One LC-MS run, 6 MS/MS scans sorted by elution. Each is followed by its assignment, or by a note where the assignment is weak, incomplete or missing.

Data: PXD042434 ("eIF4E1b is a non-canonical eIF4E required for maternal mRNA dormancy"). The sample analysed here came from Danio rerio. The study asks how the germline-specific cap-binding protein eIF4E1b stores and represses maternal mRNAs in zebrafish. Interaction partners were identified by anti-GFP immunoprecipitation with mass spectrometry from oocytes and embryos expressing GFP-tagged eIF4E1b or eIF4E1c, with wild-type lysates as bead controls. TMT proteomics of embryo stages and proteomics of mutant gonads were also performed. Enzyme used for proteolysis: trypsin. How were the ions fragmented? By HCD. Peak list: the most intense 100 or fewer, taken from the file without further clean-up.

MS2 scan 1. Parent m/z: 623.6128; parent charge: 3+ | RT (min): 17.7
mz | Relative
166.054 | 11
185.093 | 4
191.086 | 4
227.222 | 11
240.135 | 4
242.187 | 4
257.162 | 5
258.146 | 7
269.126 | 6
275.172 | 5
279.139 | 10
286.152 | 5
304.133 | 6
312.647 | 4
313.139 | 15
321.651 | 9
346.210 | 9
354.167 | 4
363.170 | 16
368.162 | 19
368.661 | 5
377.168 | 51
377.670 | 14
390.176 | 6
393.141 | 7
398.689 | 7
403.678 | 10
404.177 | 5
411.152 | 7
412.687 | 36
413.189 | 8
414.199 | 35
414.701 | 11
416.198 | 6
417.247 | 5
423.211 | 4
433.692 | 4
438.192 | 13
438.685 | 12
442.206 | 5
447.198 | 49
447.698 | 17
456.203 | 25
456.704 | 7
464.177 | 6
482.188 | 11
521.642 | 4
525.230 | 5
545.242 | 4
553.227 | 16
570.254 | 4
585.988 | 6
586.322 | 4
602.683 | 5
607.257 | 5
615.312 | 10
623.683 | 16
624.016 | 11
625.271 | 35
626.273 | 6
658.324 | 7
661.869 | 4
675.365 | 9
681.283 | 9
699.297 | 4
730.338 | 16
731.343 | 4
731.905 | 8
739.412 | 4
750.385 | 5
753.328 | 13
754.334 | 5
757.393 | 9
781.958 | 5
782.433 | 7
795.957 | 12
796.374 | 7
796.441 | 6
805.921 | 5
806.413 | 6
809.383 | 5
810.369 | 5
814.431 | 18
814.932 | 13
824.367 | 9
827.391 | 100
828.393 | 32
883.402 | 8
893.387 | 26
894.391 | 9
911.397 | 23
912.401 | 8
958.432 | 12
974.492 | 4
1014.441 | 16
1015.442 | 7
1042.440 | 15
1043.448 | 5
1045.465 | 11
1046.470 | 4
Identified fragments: y2-H2O at 257.162, y2-NH3 at 258.146, b2-NH3 at 269.126, y2 at 275.172, b2 at 286.152, b5-H2O 2+ at 304.133, b5 2+ at 313.139, y3 at 346.210, b6-H2O 2+ at 368.162, b6-H2O 2+ iso1 at 368.661, b6 2+ at 377.168, b6 2+ iso1 at 377.670, b7-H2O 2+ at 403.678, b7-H2O 2+ iso1 at 404.177, int(PDD[-18.0106]T) at 411.152, b7 2+ at 412.687, b7 2+ iso1 at 413.189, y8 2+ at 414.199, y8 2+ iso1 at 414.701, y4 at 417.247, b3 at 423.211, b8-H2O 2+ at 447.198, b8-H2O 2+ iso1 at 447.698, b8 2+ at 456.203, b8 2+ iso1 at 456.704, int(PDD[-18.0106]TA) at 482.188, int(PDD[-18.0106]TAA) at 553.227, b10 2+ at 570.254, b5-H2O at 607.257, y6 at 615.312, b5 at 625.271, b5 iso1 at 626.273, y7 at 730.338, y7 iso1 at 731.343, b6 at 753.328, b6 iso1 at 754.334, a7 at 796.374, y8-H2O at 809.383, y8-NH3 at 810.369, b7 at 824.367, y8 at 827.391, y8 iso1 at 828.393, a8 at 883.402, b8-H2O at 893.387, b8-H2O iso1 at 894.391, b8 at 911.397, b8 iso1 at 912.401, y9 at 958.432, a9 at 1014.441, a9 iso1 at 1015.442, b9 at 1042.440, b9 iso1 at 1043.448, y10 at 1045.465, y10 iso1 at 1046.470
Possible sequences:
  ERHSDQASMPDD[-18.0106]TAAQK, 50%
  ERHSDQASMPDDT[-18.0106]AAQK, 25%
  ERHSDQASMPD[-18.0106]DTAAQK, 10%
The fragments leave the site open.
Organism: Danio rerio

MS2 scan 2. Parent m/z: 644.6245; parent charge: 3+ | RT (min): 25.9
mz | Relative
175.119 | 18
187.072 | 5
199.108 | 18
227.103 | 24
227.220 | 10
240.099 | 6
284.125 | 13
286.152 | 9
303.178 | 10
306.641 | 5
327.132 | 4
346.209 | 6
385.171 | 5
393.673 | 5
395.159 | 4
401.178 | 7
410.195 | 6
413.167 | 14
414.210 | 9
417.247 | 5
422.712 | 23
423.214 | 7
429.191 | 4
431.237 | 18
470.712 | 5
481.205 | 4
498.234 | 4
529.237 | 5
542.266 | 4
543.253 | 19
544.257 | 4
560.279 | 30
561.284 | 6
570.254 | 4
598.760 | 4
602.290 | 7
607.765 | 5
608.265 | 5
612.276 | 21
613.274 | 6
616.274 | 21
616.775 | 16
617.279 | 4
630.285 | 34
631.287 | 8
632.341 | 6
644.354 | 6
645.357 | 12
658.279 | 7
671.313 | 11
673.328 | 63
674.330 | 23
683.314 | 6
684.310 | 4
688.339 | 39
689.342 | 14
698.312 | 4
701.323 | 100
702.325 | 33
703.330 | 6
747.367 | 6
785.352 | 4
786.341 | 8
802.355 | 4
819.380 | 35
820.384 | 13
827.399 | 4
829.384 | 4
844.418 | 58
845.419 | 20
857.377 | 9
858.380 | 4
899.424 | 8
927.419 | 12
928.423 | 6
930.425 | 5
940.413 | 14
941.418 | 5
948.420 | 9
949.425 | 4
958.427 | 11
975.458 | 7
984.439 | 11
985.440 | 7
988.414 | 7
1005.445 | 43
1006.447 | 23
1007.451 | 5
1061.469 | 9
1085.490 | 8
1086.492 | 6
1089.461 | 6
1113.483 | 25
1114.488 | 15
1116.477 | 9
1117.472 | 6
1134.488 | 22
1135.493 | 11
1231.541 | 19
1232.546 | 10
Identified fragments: y1 at 175.119, int(EG) at 187.072, int(PE-CO) at 199.108, int(PE) at 227.103, int(PEG) at 284.125, b2 at 286.152, y2 at 303.178, b6-H2O 2+ at 306.641, int(ESAP) at 385.171, y6 2+ at 410.195, int(PEGE) at 413.167, b4 at 414.210, y3 at 431.237, y4-H2O at 542.266, b5 at 543.253, b5 iso1 at 544.257, y4 at 560.279, y4 iso1 at 561.284, a6 at 602.290, y10-NH3 2+ at 607.765, y10-NH3 2+ iso1 at 608.265, b6-H2O at 612.276, b6-H2O iso1 at 613.274, y10 2+ at 616.274, y10 2+ iso1 at 616.775, y10 2+ iso2 at 617.279, b6 at 630.285, b6 iso1 at 631.287, y5-NH3 at 671.313, a7 at 673.328, a7 iso1 at 674.330, b7-H2O at 683.314, y5 at 688.339, y5 iso1 at 689.342, b7 at 701.323, b7 iso1 at 702.325, b7 iso2 at 703.330, y14-H2O 2+ at 786.341, y6-NH3 at 802.355, y6 at 819.380, y6 iso1 at 820.384, a9 at 899.424, b9 at 927.419, b9 iso1 at 928.423, y7 at 948.420, y7 iso1 at 949.425, b10 at 984.439, b10 iso1 at 985.440, y8-NH3 at 988.414, y8 at 1005.445, y8 iso1 at 1006.447, y8 iso2 at 1007.451, a11 at 1085.490, a11 iso1 at 1086.492, b11 at 1113.483, b11 iso1 at 1114.488, y9-H2O at 1116.477, y9-H2O iso1 at 1117.472, y9 at 1134.488, y9 iso1 at 1135.493, y10 at 1231.541, y10 iso1 at 1232.546
Possible sequences:
  REGAESAPEGEMQQ[+0.9840]QQR, 90%
  REGAESAPEGEMQ[+0.9840]QQQR, 5%
The fragments leave the site open.
Theoretical neutral mass: 1930.8439 Da | Error: +4.0 ppm | Organism: Danio rerio

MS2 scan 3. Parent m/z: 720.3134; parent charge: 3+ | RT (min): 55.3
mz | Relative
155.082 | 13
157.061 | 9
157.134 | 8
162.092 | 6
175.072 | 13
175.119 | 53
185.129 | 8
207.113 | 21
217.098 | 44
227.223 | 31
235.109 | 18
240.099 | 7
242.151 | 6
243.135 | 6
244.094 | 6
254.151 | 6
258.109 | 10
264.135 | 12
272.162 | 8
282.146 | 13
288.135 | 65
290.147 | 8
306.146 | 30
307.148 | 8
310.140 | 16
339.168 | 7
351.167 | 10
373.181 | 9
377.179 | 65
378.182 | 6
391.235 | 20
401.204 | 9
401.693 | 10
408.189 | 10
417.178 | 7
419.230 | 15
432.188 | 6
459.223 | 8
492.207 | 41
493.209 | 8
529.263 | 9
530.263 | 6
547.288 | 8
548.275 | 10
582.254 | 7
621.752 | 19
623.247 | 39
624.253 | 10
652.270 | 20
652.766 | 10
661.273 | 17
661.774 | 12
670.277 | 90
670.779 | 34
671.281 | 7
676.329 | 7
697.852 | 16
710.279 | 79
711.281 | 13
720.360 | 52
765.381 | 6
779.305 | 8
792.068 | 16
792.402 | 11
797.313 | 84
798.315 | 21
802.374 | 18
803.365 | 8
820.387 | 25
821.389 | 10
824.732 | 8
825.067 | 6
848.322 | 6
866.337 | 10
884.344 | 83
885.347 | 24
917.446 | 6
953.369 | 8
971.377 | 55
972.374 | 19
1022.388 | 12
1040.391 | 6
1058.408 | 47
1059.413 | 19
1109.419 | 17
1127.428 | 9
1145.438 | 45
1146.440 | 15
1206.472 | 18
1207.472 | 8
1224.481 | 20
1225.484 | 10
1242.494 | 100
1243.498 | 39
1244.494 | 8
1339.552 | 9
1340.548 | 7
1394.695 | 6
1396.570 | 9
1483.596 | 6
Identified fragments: int(GP) at 155.082, int(SS-H2O) at 157.061, int(AL-CO) at 157.134, int(SS) at 175.072, y1 at 175.119, int(AL) at 185.129, a2 at 207.113, b2-H2O at 217.098, b2 at 235.109, int(LQ) at 242.151, int(SAL-H2O) at 254.151, int(QQ[+0.9840]) at 258.109, int(PPS-H2O) at 264.135, int(SAL) at 272.162, int(PPS) at 282.146, b3-H2O at 288.135, y2 at 290.147, b3 at 306.146, b3 iso1 at 307.148, int(SGPP) at 339.168, y3 at 377.179, y3 iso1 at 378.182, a4 at 391.235, b4 at 419.230, y4 at 492.207, y4 iso1 at 493.209, b5 at 547.288, y12 2+ at 621.752, y5 at 623.247, y5 iso1 at 624.253, y13-H2O 2+ at 661.273, y13-H2O 2+ iso1 at 661.774, y13 2+ at 670.277, y13 2+ iso1 at 670.779, y13 2+ iso2 at 671.281, b6 at 676.329, y6 at 710.279, y6 iso1 at 711.281, y7-H2O at 779.305, y7 at 797.313, y7 iso1 at 798.315, b8-H2O at 802.374, b8-NH3 at 803.365, b8 at 820.387, b8 iso1 at 821.389, y8-H2O at 866.337, y8 at 884.344, y8 iso1 at 885.347, b9 at 917.446, y9-H2O at 953.369, y9 at 971.377, y9 iso1 at 972.374, y10-H2O at 1040.391, y10 at 1058.408, y10 iso1 at 1059.413, y11-H2O at 1127.428, y11 at 1145.438, y11 iso1 at 1146.440, y12-H2O at 1224.481, y12-H2O iso1 at 1225.484, y12 at 1242.494, y12 iso1 at 1243.498, y12 iso2 at 1244.494, y13 at 1339.552, y13 iso1 at 1340.548, y14 at 1396.570, y15 at 1483.596
Possible sequences:
  FSALQQ[+0.9840]SGPPSSSSSSMDSDR, 50%
  FSALQ[+0.9840]QSGPPSSSSSSMDSDR, 45%
The fragments leave the site open.
Organism: Danio rerio

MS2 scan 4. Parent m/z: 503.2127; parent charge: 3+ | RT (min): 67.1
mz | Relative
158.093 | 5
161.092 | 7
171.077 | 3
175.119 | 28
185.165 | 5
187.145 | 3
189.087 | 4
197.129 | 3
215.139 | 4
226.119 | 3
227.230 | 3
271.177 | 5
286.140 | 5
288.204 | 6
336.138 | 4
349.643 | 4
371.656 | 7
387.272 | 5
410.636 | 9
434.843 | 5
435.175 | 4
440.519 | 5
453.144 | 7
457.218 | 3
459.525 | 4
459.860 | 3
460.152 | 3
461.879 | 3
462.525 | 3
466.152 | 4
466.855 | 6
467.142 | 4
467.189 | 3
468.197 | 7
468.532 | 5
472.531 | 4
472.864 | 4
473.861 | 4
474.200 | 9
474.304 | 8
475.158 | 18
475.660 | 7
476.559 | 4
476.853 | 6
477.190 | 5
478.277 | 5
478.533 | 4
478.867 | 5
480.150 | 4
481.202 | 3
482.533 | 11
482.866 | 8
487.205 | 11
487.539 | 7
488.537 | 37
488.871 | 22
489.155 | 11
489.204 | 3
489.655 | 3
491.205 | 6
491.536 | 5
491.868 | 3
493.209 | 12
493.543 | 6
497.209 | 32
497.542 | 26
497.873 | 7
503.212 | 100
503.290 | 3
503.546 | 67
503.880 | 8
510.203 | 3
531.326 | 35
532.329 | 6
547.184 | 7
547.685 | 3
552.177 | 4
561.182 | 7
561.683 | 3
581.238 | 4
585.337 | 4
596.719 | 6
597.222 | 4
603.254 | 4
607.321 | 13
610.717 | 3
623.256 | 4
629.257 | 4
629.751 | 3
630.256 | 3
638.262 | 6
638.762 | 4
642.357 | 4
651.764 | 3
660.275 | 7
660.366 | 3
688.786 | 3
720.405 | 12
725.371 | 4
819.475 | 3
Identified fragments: none
Possible sequences: unknown

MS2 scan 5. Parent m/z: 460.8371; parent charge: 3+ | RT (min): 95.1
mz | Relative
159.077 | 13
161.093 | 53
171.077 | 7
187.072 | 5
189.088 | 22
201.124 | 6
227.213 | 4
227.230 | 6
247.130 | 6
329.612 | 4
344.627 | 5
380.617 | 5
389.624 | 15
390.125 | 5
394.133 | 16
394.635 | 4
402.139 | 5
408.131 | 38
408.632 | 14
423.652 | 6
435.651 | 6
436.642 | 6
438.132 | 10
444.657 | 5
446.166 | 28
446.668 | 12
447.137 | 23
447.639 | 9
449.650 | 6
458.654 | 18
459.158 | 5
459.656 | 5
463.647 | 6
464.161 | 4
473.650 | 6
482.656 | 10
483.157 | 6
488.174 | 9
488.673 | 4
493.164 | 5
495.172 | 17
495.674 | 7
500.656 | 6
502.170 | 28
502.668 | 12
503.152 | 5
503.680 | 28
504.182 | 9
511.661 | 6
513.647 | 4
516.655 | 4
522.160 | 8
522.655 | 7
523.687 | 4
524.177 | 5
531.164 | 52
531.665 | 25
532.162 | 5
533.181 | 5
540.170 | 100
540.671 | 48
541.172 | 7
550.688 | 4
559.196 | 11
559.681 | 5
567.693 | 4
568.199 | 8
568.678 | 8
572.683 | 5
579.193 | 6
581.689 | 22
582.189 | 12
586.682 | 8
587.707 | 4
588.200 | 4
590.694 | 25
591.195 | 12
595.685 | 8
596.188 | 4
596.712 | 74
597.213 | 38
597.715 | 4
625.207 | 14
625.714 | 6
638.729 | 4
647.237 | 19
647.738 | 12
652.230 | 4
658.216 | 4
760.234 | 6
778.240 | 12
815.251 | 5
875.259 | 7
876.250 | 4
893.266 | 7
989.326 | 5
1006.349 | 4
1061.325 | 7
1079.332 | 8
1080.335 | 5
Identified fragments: a2 at 161.093, b2-H2O at 171.077, b2 at 189.088, y2 at 247.130, y8-NH3 at 989.326, y8 at 1006.349
Possible sequences:
  STGEDAQFEMDI + a calcium ion in place of two protons (+37.947 Da) (site open), 40%

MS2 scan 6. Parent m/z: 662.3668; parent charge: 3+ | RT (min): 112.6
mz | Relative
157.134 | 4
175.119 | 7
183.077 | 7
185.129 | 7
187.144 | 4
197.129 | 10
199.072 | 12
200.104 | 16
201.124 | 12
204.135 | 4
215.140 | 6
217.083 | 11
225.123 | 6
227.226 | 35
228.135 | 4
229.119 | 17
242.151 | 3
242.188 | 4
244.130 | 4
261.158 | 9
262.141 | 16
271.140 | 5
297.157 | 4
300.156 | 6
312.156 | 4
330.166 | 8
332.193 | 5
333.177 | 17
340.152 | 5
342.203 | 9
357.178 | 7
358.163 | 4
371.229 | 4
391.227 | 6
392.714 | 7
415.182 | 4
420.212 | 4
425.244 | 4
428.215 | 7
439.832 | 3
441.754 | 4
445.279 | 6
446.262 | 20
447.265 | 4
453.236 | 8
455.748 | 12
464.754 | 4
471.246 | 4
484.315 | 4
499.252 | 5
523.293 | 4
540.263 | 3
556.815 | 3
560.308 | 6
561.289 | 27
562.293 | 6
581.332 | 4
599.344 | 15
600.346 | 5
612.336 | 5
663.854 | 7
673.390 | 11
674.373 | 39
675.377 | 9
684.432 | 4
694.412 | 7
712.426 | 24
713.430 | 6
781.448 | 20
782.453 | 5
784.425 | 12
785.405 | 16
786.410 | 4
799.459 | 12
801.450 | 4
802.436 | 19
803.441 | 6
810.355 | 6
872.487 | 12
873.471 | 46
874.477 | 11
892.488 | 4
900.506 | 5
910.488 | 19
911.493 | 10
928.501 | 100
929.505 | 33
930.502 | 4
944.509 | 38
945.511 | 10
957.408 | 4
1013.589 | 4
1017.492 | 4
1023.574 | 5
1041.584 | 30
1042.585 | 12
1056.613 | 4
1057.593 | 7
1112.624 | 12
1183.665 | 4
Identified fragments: int(LA-CO) at 157.134, int(LA) at 185.129, int(SE-H2O) at 199.072, int(AQ) at 200.104, int(LS) at 201.124, int(SE) at 217.083, int(LD) at 229.119, int(QI) at 242.151, b2 at 242.188, y2-H2O at 244.130, y2 at 262.141, int(AAQ) at 271.140, int(DLA) at 300.156, int(LSE-H2O) at 312.156, int(LSE) at 330.166, y3 at 333.177, int(ELD-H2O) at 340.152, int(LDL) at 342.203, int(QID) at 357.178, int(ELD) at 358.163, b3 at 371.229, b7-H2O 2+ at 391.227, y7-H2O 2+ at 392.714, int(DLAN[+0.9840]) at 415.182, int(AQID) at 428.215, y4 at 446.262, y4 iso1 at 447.265, b8-H2O 2+ at 455.748, b8 2+ at 464.754, int(LELD) at 471.246, b4 at 484.315, b10 2+ at 556.815, y5 at 561.289, y5 iso1 at 562.293, b5-H2O at 581.332, b5 at 599.344, b5 iso1 at 600.346, y6 at 674.373, y6 iso1 at 675.377, a6 at 684.432, b6-H2O at 694.412, b6 at 712.426, b6 iso1 at 713.430, b7-H2O at 781.448, b7-H2O iso1 at 782.453, y7-H2O at 784.425, y7-NH3 at 785.405, y7-NH3 iso1 at 786.410, b7 at 799.459, y7 at 802.436, y7 iso1 at 803.441, y8 at 873.471, y8 iso1 at 874.477, a8 at 900.506, b8-H2O at 910.488, b8-H2O iso1 at 911.493, b8 at 928.501, b8 iso1 at 929.505, b8 iso2 at 930.502, y9 at 944.509, y9 iso1 at 945.511, a9 at 1013.589, b9-H2O at 1023.574, b9 at 1041.584, b9 iso1 at 1042.585, y10 at 1057.593, b10 at 1112.624, b11 at 1183.665
Possible sequences:
  KLELDLSELAAQIDLAN[+0.9840]K, 95%
Theoretical neutral mass: 1984.0728 Da | Error: +2.9 ppm | Organism: Danio rerio